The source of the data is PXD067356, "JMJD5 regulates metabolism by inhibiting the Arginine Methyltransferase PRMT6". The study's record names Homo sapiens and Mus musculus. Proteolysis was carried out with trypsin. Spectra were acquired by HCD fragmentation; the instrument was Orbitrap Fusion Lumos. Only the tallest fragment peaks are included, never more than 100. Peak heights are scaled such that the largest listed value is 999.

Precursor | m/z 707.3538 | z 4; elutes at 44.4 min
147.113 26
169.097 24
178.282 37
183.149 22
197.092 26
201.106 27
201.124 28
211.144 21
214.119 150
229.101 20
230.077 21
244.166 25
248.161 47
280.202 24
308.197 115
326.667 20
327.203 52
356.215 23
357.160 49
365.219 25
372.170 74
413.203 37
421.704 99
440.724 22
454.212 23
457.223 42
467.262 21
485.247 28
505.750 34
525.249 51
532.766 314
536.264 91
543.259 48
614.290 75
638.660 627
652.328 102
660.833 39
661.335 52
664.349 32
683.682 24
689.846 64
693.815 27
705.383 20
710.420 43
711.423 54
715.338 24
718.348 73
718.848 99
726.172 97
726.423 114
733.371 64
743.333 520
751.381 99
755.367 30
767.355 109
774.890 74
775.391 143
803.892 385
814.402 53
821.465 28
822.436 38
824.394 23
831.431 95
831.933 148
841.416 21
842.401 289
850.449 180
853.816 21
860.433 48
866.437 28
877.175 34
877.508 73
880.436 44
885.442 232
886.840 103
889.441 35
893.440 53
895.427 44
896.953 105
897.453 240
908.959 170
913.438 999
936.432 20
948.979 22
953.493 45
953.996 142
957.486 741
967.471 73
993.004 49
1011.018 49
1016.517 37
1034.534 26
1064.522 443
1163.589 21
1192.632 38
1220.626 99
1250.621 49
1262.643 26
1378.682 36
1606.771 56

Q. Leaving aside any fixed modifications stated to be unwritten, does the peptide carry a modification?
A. No, nothing to report.

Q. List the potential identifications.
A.
- ARDAAEEVAPPLPMGASVPSIDSMMRK (confidence 0.99)

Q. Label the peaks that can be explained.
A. [(147.113, "y1"), (169.097, "internal-AP"), (183.149, "internal-PL-CO"), (201.106, "internal-PM-CO"), (201.124, "internal-SI"), (211.144, "internal-PL"), (229.101, "internal-PM"), (308.197, "internal-PPL"), (326.667, "y5^2+"), (357.160, "internal-PMGA"), (365.219, "internal-VAPP"), (372.170, "b7^2+"), (413.203, "internal-PSID"), (421.704, "b8^2+"), (440.724, "y7^2+"), (457.223, "b9^2+"), (485.247, "b5"), (505.750, "b10^2+"), (532.766, "y9^2+"), (536.264, "y15^3+"), (543.259, "internal-PMGASV"), (614.290, "b6"), (638.660, "y18^3+"), (652.328, "y5"), (661.335, "y12^2+"), (689.846, "y13^2+"), (715.338, "a7"), (743.333, "b7"), (755.367, "y14^2+"), (767.355, "y6"), (803.892, "y15^2+"), (814.402, "a8"), (824.394, "b8-H2O"), (842.401, "b8"), (860.433, "y16^2+"), (880.436, "y7"), (885.442, "a9"), (895.427, "b9-H2O"), (908.959, "y17^2+"), (913.438, "b9"), (948.979, "y18-NH3^2+"), (957.486, "y18^2+"), (967.471, "y8"), (993.004, "y19^2+"), (1064.522, "y9"), (1163.589, "y10"), (1192.632, "a12"), (1220.626, "b12"), (1250.621, "y11"), (1378.682, "y13"), (1606.771, "y15")]

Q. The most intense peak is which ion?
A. The ion at m/z 913.438 is b9, corresponding to the first 9 residues (ARDAAEEVA), charge 1+.

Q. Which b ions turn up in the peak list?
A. b5, b6, b7, b8, b9, b10 and b12.

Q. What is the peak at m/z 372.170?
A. Identity of m/z 372.170: b7^2+ - the first 7 residues (ARDAAEE), charge 2+.